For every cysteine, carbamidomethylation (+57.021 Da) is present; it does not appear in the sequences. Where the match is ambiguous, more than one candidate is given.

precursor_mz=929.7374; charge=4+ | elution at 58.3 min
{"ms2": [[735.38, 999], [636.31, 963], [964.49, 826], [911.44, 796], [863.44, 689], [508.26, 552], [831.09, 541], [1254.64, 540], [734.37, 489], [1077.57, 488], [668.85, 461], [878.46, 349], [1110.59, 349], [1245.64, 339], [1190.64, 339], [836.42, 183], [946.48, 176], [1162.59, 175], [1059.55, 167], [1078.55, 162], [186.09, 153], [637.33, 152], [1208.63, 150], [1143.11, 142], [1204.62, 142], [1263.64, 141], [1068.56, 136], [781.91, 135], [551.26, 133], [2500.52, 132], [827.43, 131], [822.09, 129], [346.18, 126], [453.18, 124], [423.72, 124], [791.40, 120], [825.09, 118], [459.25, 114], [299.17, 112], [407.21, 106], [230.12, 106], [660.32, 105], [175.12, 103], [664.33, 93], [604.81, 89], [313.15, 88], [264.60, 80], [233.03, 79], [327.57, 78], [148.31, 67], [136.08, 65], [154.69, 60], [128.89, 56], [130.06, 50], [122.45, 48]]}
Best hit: GQLLTHLDTTQQMIAN[+0.9840]SLKDNTTLLTQVQTTMR
P(correct): 0.40
Competing matches: GQLLTHLDTTQQMIANSLKDN[+0.9840]TTLLTQVQTTMR (confidence 0.40); GQLLTHLDTTQQMIANSLKDNTTLLTQVQTTMR selected as M+1 (confidence 0.10)
Protein's organism: Homo sapiens; Observed mass: 3714.920 Da
Peak assignments (best match): 175.12 y1, 407.21 y3, 508.26 y4, 636.31 y5, 735.38 y6, 863.44 y7, 964.49 y8, 1077.57 y9, 1068.56 y19(2+), 1254.64 y22(2+), 186.09 b2, 299.17 b3, 1208.63 b11, 604.81 b11(2+), 668.85 b12(2+), 734.37 b13(2+), 1162.59 b21(2+), 1263.64 b23(2+), 946.48 y8-H2O, 1059.55 y9-H2O, 1245.64 y22-H2O(2+), 781.91 b14-H2O(2+), 230.12 internal TQ

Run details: Material from Homo sapiens was analysed. Peptides were fragmented with HCD.